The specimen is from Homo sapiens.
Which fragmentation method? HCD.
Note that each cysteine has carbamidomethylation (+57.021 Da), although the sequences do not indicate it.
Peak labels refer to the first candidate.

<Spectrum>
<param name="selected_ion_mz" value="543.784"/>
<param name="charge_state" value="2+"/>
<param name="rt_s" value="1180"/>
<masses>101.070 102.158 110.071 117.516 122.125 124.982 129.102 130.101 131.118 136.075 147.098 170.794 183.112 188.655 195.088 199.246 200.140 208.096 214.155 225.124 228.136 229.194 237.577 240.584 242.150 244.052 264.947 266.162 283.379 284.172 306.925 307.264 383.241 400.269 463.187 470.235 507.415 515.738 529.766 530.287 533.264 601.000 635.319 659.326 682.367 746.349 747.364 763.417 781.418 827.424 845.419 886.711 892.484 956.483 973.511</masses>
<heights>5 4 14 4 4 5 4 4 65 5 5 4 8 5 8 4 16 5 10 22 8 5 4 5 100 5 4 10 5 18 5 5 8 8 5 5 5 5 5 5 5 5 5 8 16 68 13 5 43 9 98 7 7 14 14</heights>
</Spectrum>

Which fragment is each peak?
Q immonium at 101.070 | H immonium at 110.071 | y(1)-18 at 129.102 | int QV-28 at 200.140 | a(2) at 214.155 | b(2)-17 at 225.124 | int QV at 228.136 | b(2) at 242.150 | y(2)-18 at 266.162 | y(2) at 284.172 | y(3) at 383.241 | int VSEM[Oxidation] at 463.187 | y(6) at 746.349 | y(7)-64 at 781.418 | y(7) at 845.419

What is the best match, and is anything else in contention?
IQVSEM[Oxidation]VHK
Probability: 99%

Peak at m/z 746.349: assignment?
Peak m/z 746.349 -> y(6): the last 6 residues (SEMVHK), charge 1+.

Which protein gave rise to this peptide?
Plasma serine protease inhibitor (SERPINA5, P05154), residues 342 to 350.

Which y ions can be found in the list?
y2, y3, y6 and y7.